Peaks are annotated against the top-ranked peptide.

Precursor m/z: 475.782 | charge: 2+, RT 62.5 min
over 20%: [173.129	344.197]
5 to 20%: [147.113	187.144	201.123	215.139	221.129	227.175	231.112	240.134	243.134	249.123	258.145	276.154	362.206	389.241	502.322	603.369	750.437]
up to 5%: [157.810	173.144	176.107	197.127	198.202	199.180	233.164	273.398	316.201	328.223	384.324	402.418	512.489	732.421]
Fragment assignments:
y1 +K	147.113
y2 +E	276.154
y3 +L	389.241
y4 +L	502.322
y5 +T	603.369
y6 +F	750.437
b2 +SL	201.123
y2-H2O	258.145
y6-H2O	732.421
a2	173.129
internal TL-CO	187.144
internal TL-H2O	197.127
internal LL-CO	199.180
internal TL	215.139
internal FT-CO	221.129
internal LL	227.175
internal FT-H2O	231.112
internal LE	243.134
internal FT	249.123
internal TLL	328.223
internal LFT-H2O	344.197
internal LFT	362.206
ID: SLFTLLEK, 99%
Mods: none | Formula: C45H75N9O13 | Bond coverage: 6 of 7 | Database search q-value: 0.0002 | Source protein: Clustered mitochondria protein homolog (CLU1, A0A175VY37) | Position in protein: 270-277 | Neutral mass: 949.549 Da | Residues the ladder does not order: S1-L2

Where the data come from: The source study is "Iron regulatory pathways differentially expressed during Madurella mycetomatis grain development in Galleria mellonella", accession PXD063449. This one is from Madurella mycetomatis. Mycelia grown 7 days in iron-deplete medium, ground in liquid nitrogen, SDS lysis, FASP tryptic digest; 250 ng peptides on Dionex RSLCnano with Q Exactive, 2 h 13 min gradient, Top15 DDA; Proteome Discoverer search. Sample conditions: strain: MM55; material: mycelia; treatment: iron limitation; time: 7 days; medium: iron-deplete yeast nitrogen base with glucose and glutamine, pH 6.5; extract: SDS lysate, FASP tryptic digest. Proteins were subjected to digestion with trypsin. Fragmentation: HCD; instrument: Q Exactive.